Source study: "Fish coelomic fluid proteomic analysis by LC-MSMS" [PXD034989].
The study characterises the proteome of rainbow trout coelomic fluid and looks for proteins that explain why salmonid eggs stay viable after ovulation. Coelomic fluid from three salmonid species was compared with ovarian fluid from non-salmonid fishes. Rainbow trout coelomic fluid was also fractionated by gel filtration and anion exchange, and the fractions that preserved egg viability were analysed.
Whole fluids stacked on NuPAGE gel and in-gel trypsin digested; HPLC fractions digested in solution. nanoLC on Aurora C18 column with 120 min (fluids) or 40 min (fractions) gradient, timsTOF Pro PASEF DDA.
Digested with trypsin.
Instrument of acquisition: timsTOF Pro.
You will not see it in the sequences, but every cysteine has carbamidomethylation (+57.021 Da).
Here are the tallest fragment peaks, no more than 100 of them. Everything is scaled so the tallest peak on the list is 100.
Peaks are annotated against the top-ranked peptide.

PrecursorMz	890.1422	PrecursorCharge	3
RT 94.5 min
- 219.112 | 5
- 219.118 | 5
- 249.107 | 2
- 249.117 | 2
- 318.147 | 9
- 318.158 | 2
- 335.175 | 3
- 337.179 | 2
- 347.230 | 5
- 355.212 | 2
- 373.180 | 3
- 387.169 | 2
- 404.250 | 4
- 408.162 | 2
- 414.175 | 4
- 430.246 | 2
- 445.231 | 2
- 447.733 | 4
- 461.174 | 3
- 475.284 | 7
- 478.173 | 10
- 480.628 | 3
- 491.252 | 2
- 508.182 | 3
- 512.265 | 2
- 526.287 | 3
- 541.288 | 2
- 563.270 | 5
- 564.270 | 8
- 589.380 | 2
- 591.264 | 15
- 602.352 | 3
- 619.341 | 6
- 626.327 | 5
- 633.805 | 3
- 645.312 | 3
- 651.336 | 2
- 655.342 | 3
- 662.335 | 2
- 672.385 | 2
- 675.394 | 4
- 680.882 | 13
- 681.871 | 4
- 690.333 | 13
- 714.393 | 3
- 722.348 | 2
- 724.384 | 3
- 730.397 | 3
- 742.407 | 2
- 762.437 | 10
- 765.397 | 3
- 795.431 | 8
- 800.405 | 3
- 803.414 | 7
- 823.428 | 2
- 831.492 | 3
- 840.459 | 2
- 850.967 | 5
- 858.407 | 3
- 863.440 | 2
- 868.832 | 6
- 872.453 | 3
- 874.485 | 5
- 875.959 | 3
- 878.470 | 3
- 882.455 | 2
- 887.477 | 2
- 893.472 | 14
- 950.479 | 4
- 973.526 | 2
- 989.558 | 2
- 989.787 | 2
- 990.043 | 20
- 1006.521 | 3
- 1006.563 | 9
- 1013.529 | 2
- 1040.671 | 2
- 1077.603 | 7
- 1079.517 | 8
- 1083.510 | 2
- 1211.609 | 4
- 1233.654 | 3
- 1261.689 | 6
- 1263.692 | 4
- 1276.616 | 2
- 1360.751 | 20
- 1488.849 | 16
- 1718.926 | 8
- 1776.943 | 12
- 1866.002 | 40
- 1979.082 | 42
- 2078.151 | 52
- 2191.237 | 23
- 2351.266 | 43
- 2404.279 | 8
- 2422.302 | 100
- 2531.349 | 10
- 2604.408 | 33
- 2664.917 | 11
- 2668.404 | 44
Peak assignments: 347.230 -> y3; 404.250 -> y4; 475.284 -> y5; 675.394 -> y7; 762.437 -> y8; 893.472 -> y9; 1006.563 -> y10; 1077.603 -> y11; 1263.692 -> y13; 1360.751 -> y14; 680.882 -> y14(2+); 1488.849 -> y15; 1718.926 -> y17; 1866.002 -> y18; 1979.082 -> y19; 990.043 -> y19(2+); 2078.151 -> y20; 2191.237 -> y21; 2351.266 -> y22; 2422.302 -> y23; 318.147 -> b3; 478.173 -> b4; 591.264 -> b5; 690.333 -> b6; 803.414 -> b7; 950.479 -> b8; 1079.517 -> b9; 850.967 -> y17-H2O(2+); 2404.279 -> y23-H2O; 626.327 -> b6-CH4SO; 823.428 -> b15-NH3(2+); 219.118 -> a2; 563.270 -> a5; 662.335 -> a6; 2668.404 -> p; 491.252 -> int. LFET
Top candidate: M[+15.9949]VACIVLFETKPSVALMSSLAGSLK [0.99]
Matched intensity: 70% | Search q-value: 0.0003 | Observed mass: 2667.405 Da